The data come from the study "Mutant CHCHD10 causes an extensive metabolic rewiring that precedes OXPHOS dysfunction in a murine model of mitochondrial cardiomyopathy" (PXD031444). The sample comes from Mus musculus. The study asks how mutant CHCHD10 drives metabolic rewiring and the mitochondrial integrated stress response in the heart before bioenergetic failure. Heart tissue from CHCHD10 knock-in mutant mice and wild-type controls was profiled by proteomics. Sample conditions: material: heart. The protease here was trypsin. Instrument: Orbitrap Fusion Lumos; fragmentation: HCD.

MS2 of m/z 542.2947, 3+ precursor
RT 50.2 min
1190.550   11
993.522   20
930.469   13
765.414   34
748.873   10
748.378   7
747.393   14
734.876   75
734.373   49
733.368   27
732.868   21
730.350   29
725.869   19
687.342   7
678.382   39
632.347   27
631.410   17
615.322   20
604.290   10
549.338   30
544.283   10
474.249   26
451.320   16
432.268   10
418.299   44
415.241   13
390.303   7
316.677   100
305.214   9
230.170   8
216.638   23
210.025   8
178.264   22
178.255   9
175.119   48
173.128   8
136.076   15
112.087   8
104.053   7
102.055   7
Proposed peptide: (tmtpro)-LMESLDAETRR, 0.99
Modified residues: a TMTpro tag on the N-terminus | Formula: C61[13C]7H118N18[15N]2O23S | Calculated mass: 1623.8575 Da | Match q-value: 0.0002 | From protein: Mitochondrial intermediate peptidase (Mipep, A6H611) | Residues: 169-179 | Organism: Mus musculus | Precursor neutral mass: 1623.862 Da | Order taken from the database: L5-D6, A7-E8, T9-R10
Labelled peaks:
316.677 → y5²⁺
175.119 → y1
418.299 → b1
678.382 → b3
765.414 → b4
549.338 → b2
730.350 → y6-NH3
632.347 → y5
474.249 → y8²⁺
216.638 → y3²⁺
615.322 → y5-NH3
993.522 → b6
930.469 → y8-NH3
415.241 → y3-NH3
1190.550 → y10-NH3
432.268 → y3
544.283 → y4-NH3
604.290 → y10²⁺
305.214 → intact tag
112.087 → imm(R-NH3)
102.055 → imm(E)
104.053 → imm(M)
390.303 → a1